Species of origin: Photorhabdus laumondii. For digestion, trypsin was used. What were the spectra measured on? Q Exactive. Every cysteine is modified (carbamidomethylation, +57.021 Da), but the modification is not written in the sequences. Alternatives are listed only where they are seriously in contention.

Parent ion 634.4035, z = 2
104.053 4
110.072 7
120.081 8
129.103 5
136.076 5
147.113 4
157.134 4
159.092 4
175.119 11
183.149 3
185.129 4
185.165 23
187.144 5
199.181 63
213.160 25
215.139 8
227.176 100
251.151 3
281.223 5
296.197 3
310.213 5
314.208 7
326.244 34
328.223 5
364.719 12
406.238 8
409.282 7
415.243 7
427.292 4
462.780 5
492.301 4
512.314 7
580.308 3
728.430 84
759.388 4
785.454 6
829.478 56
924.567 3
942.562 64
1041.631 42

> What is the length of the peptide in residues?
11 amino acid residues.

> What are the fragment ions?
| m/z | ion |
|---|---|
| 175.119 | y1 |
| 728.430 | y6 |
| 364.719 | y6(2+) |
| 829.478 | y7 |
| 415.243 | y7(2+) |
| 942.562 | y8 |
| 1041.631 | y9 |
| 227.176 | b2 |
| 326.244 | b3 |
| 512.314 | y4-H2O |
| 406.238 | y7-H2O(2+) |
| 462.780 | y8-H2O(2+) |
| 199.181 | a2 |
| 185.165 | int(LV-CO) |
| 187.144 | int(LT-CO) |
| 213.160 | int(LV) |
| 215.139 | int(LT) |
| 296.197 | int(VLT-H2O) |
| 310.213 | int(TLI-H2O) |
| 314.208 | int(VLT) |
| 328.223 | int(TLI) |
| 427.292 | int(LVLT) |

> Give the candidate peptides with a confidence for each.
1. LLVLTPTLIER 0.99

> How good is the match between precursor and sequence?
Calculated m/z: 634.4028; error: +1.0 ppm.

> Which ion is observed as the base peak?
m/z 227.176 is b2: the first 2 residues (LL), charge 1+.